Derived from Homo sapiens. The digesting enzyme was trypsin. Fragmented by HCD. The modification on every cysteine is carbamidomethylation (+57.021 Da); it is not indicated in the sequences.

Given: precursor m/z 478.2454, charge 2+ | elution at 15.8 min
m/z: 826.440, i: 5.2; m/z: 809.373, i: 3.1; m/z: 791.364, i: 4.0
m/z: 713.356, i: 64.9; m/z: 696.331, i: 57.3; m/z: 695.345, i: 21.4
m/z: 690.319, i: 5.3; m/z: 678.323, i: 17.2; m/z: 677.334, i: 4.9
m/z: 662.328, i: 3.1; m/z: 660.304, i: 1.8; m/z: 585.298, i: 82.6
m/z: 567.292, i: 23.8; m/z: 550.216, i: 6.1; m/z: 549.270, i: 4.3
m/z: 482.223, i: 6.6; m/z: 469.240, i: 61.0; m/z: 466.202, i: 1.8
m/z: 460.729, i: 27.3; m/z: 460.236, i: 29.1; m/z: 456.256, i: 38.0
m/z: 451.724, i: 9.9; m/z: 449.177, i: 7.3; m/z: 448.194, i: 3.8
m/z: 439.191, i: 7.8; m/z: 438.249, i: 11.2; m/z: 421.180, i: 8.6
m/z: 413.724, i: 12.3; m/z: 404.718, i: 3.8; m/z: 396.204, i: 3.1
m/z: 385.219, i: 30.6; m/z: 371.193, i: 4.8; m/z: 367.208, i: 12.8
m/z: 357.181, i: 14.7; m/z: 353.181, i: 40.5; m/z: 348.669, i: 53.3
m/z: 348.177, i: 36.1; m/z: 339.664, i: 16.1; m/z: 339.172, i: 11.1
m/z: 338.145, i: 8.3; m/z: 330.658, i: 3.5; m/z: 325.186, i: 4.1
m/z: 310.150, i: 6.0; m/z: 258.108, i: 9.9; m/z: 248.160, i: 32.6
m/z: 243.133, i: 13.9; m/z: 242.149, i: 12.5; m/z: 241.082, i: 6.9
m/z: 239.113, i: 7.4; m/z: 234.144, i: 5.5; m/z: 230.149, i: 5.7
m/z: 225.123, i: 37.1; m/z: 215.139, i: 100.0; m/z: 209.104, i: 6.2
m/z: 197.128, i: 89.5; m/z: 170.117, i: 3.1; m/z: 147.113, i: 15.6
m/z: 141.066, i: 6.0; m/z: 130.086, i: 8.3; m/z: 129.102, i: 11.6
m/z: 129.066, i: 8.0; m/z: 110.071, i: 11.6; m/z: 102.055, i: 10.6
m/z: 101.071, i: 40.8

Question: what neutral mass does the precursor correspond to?
954.476 Da, i.e. (m/z − 1.00728) × 2.

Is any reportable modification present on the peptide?
The answer is no.

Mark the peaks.
imm. Q (101.07), a(1) (102.06), imm. H (110.07), y(1)-H2O (129.10), y(1)-NH3 (130.09), y(1) (147.11), int AH (209.10), a(2) (215.14), b(2)-H2O (225.12), y(2)-H2O (230.15), int HT (239.11), int LQ (242.15), b(2) (243.13), y(2) (248.16), int QE (258.11), int AHT (310.15), int EAH (338.15), y(6)-H2O^2+ (348.18), y(6)-NH3^2+ (348.67), b(3)-H2O (353.18), y(6)^2+ (357.18), y(3)-H2O (367.21), b(3) (371.19), y(3) (385.22), y(7)-H2O^2+ (404.72), y(7)^2+ (413.72), y(4)-H2O (438.25), int EAHT (439.19), y(4) (456.26), int QEAH (466.20), parent-H2O^2+ (469.24), b(4)-H2O (482.22), y(5)-H2O (567.29), y(5) (585.30), b(6)-H2O (690.32), y(6)-H2O (695.35), y(6)-NH3 (696.33), y(6) (713.36), b(7)-H2O (791.36), b(7) (809.37), y(7) (826.44)

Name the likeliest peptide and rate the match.
ELQEAHTK
Confidence: 0.99

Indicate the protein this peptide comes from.
Optineurin (OPTN, Q96CV9), residues 312 to 319.

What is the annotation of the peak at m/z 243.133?
The peak at m/z 243.133 is the ion b(2), which here means the first 2 residues (EL), charge 1+.

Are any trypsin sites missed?
It has none.